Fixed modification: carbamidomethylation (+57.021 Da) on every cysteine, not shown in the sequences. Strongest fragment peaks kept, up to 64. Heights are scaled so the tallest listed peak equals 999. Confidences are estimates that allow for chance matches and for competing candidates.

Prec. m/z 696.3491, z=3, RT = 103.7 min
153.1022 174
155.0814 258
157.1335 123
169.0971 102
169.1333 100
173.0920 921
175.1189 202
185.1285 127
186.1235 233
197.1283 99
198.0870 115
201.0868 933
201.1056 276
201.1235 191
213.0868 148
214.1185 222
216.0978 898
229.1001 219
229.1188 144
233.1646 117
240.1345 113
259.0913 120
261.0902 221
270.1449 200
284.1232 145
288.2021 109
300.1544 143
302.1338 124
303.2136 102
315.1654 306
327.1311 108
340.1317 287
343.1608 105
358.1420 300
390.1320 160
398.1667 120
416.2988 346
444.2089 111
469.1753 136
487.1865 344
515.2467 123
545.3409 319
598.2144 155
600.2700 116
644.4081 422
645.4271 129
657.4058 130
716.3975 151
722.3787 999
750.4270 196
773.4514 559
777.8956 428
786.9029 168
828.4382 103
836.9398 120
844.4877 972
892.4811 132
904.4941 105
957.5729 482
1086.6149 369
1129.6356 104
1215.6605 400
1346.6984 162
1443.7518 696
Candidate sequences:
1. AETNVEPMEELAEVELRK (confident, 99%)
Monoisotopic mass: 2086.0252 Da
Matched intensity: 81%
Precursor neutral mass: 2086.025 Da
Ions assigned:
- 157.1335: LA-CO internal
- 173.0920: a2
- 185.1285: LA internal
- 186.1235: NV-CO internal
- 198.0870: TN-H2O internal
- 201.0868: b2
- 201.1056: PM-CO internal
- 201.1235: VE-CO internal
- 214.1185: NV internal
- 216.0978: TN internal
- 229.1001: PM internal
- 229.1188: VE internal
- 259.0913: EE internal
- 261.0902: ME internal
- 284.1232: b3-H2O
- 300.1544: AEV internal
- 302.1338: b3
- 303.2136: y2
- 315.1654: TNV internal
- 340.1317: EPM-H2O internal
- 343.1608: NVE internal
- 358.1420: EPM internal
- 390.1320: MEE internal
- 398.1667: b4-H2O
- 416.2988: y3
- 444.2089: ETNV internal
- 487.1865: EPME internal
- 515.2467: b5
- 545.3409: y4
- 600.2700: PMEEL internal
- 644.4081: y5
- 722.3787: y12(2+)
- 773.4514: y6
- 777.8956: y13-H2O(2+)
- 786.9029: y13(2+)
- 844.4877: y7
- 957.5729: y8
- 1086.6149: y9
- 1215.6605: y10
- 1346.6984: y11
- 1443.7518: y12

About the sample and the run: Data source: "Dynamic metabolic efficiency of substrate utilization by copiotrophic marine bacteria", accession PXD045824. The study's record names Alteromonas macleodii and Ruegeria pomeroyi DSS-3. Sample conditions: strain: DSS-3; material: cells; medium: glucose + acetate. Enzymatic digestion was performed using trypsin. Run on Orbitrap Fusion.